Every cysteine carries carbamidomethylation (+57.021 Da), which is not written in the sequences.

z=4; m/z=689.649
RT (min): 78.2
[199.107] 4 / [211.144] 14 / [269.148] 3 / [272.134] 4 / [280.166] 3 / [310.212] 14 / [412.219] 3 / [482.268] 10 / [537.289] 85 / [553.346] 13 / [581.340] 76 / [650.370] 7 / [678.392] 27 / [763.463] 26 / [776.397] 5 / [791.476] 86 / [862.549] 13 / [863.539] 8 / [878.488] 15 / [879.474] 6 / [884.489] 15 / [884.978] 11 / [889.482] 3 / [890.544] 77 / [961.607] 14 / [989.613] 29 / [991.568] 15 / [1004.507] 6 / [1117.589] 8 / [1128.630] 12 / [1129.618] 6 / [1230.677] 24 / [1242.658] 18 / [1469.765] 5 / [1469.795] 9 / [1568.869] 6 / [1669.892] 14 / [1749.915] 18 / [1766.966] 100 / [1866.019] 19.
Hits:
- RDPLVPLVVPTVNLNHLDLIPHQR: 0.99
Explained intensity: 84%; Cleavages seen: 17 of 23; Source protein: Aspartate-semialdehyde dehydrogenase (SMACR_01246, A0A8S8ZET6); Residues: 115-138; Observed mass: 2754.567 Da; Residues the ladder does not order: R1-D2, P3-L4, N13-L14, P21-R24
Fragment assignments: internal PT at 199.107, internal PL at 211.144, y4 2+ at 269.148, b2 at 272.134, internal PLV at 310.212, internal PTVN at 412.219, b4 at 482.268, y4 at 537.289, a5 at 553.346, b5 at 581.340, y5 at 650.370, b6 at 678.392, y6 at 763.463, b7 at 791.476, a8 at 862.549, y7 at 878.488, b8 at 890.544, b9 at 989.613, y8 at 991.568, y9 at 1128.630, y10 at 1242.658, y12 at 1469.795, y13 at 1568.869, y14 at 1669.892, y15 at 1766.966, y16 at 1866.019

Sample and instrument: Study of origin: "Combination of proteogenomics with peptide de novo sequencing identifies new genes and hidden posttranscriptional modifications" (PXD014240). Sample species: Sordaria macrospora. The sample: strain: R19027 (wild type); genotype: wild type; genome: PRJNA391581; material: mycelium; time: 7 days; medium: BMM liquid medium; method: trypsin digestion, pH 8. Proteins were cut into peptides with trypsin.